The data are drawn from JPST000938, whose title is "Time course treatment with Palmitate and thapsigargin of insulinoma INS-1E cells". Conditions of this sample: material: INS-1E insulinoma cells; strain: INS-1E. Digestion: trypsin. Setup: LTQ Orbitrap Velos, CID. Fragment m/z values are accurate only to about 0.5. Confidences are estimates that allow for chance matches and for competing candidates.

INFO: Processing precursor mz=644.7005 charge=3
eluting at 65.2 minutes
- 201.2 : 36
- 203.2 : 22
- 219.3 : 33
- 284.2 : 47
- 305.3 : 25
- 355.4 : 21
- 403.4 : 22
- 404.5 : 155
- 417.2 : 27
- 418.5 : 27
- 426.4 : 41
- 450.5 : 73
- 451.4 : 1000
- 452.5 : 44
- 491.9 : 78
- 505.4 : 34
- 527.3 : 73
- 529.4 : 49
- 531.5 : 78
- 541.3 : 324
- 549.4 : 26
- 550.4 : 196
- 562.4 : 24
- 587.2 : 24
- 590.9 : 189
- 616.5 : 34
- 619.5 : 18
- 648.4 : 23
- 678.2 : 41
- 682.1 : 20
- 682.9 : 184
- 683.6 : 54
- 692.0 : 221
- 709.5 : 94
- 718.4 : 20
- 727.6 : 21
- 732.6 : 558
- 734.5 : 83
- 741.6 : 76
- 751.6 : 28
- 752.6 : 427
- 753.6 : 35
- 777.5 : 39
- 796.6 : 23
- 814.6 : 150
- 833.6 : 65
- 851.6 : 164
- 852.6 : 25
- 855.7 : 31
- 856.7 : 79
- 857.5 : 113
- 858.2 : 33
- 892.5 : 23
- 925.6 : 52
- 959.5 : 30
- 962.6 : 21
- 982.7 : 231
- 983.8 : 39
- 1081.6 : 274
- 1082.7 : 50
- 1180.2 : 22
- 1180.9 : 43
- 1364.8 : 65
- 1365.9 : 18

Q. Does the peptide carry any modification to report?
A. Yes - an iTRAQ 8-plex tag on the N-terminus and an iTRAQ 8-plex tag on K13.

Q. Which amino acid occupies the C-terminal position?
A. Lysine [K].

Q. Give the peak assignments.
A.
451.4: y1
550.4: y2
752.6: y4
851.6: y5
426.4: y5(2+)
404.5: b1
505.4: b2
562.4: b3
709.5: b4
796.6: b5
925.6: b6
982.7: b7
491.9: b7(2+)
1081.6: b8
541.3: b8(2+)
590.9: b9(2+)
648.4: b10(2+)
692.0: b11(2+)
741.6: b12(2+)
734.5: y4-H2O
833.6: y5-H2O
1364.8: b11-H2O
682.9: b11-H2O(2+)
732.6: b12-H2O(2+)
452.5: y1 13C
753.6: y4 13C
852.6: y5 13C
983.8: b7 13C
1082.7: b8 13C
1365.9: b11-H2O 13C

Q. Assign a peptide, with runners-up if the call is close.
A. (itraq8)-VTGFSEGVVDSVK(itraq8) - confident, 99%

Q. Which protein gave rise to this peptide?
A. Transmembrane and coiled-coil domain family 1 (Tmcc1, D3ZH14, Rattus norvegicus), residues 376 to 388.

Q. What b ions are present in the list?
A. b1, b2, b3, b4, b5, b6, b7, b8, b9, b10, b11 and b12.